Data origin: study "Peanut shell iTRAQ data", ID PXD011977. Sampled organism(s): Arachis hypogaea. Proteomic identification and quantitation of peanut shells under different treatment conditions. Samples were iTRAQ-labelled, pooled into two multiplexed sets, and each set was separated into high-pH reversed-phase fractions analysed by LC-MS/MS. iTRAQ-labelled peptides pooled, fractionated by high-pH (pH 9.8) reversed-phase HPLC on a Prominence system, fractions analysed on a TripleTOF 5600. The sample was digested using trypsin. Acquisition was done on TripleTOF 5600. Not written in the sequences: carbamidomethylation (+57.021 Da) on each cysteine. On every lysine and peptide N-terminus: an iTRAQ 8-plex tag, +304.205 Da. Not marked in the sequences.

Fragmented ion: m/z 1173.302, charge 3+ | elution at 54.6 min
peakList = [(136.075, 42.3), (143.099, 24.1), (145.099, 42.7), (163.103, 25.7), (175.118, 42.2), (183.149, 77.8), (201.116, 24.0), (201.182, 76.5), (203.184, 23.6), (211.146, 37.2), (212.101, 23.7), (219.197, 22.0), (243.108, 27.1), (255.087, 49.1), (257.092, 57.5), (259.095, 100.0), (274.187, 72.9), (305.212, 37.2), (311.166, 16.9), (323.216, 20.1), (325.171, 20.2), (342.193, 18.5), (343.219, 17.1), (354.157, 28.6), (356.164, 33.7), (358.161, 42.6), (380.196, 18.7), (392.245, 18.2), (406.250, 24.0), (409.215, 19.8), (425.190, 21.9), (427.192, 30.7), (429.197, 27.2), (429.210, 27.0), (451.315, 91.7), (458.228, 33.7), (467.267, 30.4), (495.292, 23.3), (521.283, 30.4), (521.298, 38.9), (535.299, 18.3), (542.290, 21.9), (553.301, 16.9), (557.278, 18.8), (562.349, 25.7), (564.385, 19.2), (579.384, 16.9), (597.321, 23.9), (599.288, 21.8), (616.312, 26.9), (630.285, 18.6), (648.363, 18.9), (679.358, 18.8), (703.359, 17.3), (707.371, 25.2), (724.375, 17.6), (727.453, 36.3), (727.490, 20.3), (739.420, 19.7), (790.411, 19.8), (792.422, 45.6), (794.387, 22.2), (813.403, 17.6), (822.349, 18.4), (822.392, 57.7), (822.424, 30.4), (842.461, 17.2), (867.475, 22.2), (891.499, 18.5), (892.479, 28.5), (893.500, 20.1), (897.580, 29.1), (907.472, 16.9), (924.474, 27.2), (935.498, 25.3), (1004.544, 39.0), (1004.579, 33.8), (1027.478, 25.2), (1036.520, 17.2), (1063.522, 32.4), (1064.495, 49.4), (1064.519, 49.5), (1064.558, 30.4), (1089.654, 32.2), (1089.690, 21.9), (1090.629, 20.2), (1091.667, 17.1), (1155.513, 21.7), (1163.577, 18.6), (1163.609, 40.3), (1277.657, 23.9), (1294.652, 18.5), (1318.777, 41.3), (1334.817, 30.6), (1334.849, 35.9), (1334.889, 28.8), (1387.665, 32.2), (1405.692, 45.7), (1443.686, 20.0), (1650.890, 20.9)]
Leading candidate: TDWDLEVNQPIAGNYYPINLGIYIK (confidence 0.90)
Mods: only the fixed ones
Formula: C150[13C]14H249N37[15N]2O46
Calculated monoisotopic mass: 3516.8754 Da
Observed mass: 3516.884 Da
Order not fixed by the main ion series: T1-D2, L5-E6, P10-Y16, P17-L20, G21-I22, Y23-I24
Fragment matches: 451.32 is y1; 727.45 is y3; 897.58 is y5; 1334.85 is y9; 521.28 is b2; 707.37 is b3; 822.39 is b4; 1064.52 is b6; 1163.58 is b7; 1277.66 is b8; 1405.69 is b9; 274.19 is y2-17(2+); 1387.67 is b9-18; 1036.52 is a6; 136.08 is imm Y; 305.21 is cleaved tag